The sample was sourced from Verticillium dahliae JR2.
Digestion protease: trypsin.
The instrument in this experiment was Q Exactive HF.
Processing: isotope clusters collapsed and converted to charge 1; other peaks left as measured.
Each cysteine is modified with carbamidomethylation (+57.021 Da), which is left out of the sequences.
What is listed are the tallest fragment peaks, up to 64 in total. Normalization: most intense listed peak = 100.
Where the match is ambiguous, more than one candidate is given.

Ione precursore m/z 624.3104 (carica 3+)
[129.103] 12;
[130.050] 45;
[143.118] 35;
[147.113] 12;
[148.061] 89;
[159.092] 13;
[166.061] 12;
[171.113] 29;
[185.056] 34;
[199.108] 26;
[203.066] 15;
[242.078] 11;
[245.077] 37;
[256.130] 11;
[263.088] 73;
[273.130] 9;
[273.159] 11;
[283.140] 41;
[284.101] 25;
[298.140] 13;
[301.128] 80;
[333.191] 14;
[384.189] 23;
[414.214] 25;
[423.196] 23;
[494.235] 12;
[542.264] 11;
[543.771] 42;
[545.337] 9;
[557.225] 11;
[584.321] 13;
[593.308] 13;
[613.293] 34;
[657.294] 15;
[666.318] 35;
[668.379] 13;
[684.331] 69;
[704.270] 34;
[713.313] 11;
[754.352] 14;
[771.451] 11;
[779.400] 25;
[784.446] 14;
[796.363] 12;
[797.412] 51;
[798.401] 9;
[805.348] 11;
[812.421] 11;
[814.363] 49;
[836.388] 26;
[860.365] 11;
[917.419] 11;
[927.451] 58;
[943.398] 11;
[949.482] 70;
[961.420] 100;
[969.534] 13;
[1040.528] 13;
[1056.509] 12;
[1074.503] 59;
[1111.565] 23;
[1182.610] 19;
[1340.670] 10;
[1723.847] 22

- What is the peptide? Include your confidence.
  TPGQGTAAILTRPAEGSDE, confident

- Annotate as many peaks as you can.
  961.420 -> y9, 148.061 -> y1, 263.088 -> y2, 684.331 -> b8, 1074.503 -> y10, 797.412 -> b9, 130.050 -> y1-H2O, 283.140 -> internal PGQ, 245.077 -> y2-H2O, 666.318 -> b8-H2O, 704.270 -> y7, 613.293 -> b7, 185.056 -> internal SD-H2O, 171.113 -> a2, 199.108 -> b2, 779.400 -> b9-H2O, 384.189 -> b4, 423.196 -> b5-H2O, 1723.847 -> b18, 203.066 -> internal SD, 298.140 -> internal PAE, 584.321 -> b12++, 668.379 -> b14++, 1056.509 -> y10-H2O, 256.130 -> b3, 860.365 -> y8, 542.264 -> b6, 943.398 -> y9-H2O